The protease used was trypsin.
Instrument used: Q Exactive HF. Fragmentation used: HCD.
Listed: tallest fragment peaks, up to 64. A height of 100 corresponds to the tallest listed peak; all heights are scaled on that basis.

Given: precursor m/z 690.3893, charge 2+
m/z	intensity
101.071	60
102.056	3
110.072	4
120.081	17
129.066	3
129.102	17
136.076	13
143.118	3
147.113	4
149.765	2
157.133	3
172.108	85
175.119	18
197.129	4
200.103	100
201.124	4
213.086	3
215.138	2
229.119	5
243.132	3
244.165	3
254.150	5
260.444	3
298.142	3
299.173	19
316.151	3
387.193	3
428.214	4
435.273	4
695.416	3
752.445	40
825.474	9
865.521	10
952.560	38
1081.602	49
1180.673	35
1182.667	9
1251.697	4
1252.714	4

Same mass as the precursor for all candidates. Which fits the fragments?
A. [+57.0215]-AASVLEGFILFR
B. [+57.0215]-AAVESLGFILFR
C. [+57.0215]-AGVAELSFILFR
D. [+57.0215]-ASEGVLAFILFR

B, i.e. [+57.0215]-AAVESLGFILFR. b and y ions matched to peaks: 8 for A, 13 for B, 5 for C and 5 for D.

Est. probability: 85%
Fragment matches: y1 +R (175.119), y3 +LF (435.273), y5 +FI (695.416), y6 +G (752.445), y7 +L (865.521), y8 +S (952.560), y9 +E (1081.602), y10 +V (1180.673), y11 +A (1251.697), b1 +[+57.0215]-A (129.066), b2 +A (200.103), b3 +V (299.173), b4 +E (428.214), a1 (101.071), a2 (172.108), internal SL (201.124), internal VE (229.119), internal VES-H2O (298.142), internal VES (316.151), E immonium (102.056), F immonium (120.081)